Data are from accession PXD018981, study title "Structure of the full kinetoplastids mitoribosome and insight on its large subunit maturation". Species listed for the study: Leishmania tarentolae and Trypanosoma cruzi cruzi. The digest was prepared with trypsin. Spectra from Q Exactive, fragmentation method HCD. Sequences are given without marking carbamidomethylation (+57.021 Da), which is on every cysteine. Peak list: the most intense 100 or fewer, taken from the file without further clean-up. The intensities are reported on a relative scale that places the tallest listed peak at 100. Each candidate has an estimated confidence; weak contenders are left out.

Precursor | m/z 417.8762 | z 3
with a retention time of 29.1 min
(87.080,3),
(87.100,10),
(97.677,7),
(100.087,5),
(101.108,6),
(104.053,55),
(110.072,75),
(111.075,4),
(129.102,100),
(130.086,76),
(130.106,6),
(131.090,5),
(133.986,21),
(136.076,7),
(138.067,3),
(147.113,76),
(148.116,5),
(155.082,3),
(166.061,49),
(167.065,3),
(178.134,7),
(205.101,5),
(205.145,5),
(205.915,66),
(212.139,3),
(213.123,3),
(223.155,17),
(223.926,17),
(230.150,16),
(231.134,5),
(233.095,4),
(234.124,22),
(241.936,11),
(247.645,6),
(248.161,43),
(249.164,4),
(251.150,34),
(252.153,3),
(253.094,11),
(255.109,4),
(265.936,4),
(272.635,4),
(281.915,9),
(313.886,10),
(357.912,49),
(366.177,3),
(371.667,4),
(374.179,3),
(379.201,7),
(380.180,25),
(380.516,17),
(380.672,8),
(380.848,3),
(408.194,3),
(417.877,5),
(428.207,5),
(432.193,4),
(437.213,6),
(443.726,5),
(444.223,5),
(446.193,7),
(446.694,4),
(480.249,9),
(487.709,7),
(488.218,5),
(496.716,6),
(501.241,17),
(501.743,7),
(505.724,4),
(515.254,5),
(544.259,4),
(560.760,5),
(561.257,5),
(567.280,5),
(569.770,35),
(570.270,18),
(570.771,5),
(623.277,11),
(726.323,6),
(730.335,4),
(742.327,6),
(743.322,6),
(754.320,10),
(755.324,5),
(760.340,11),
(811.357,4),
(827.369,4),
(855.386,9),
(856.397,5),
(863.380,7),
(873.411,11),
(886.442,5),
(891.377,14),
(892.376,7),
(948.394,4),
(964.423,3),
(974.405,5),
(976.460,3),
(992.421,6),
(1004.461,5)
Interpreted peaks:
101.11: K immonium
104.05: M immonium
110.07: H immonium
111.08: H immonium 13C
129.10: y1-H2O
130.09: y1-NH3
130.11: y1-H2O 13C
131.09: y1-NH3 13C
136.08: Y immonium
147.11: y1
148.12: y1 13C
205.10: internal TM-CO
223.16: a2
230.15: y2-H2O
231.13: y2-NH3
233.10: internal TM
248.16: y2
249.16: y2 13C
251.15: b2
252.15: b2 13C
253.09: internal HD
366.18: b3
379.20: y3
380.18: y9^3+
380.52: y9^3+ 13C
380.85: y9^3+ 13C2
417.88: precursor^3+
428.21: b7-H2O^2+
437.21: b7^2+
443.73: y7^2+
480.25: y4
501.24: y8^2+
501.74: y8^2+ 13C
560.76: y9-H2O^2+
561.26: y9-NH3^2+
567.28: y5
569.77: y9^2+
570.27: y9^2+ 13C
570.77: y9^2+ 13C2
886.44: y7
976.46: a8
1004.46: b8
Sequence: IHDRYSTMTK [99%]
PTMs: none
Monoisotopic mass: 1250.6078 Da
Precursor error: -0.8 ppm
Bond coverage: 8 of 9
Order not shown by the fragments: R4-Y5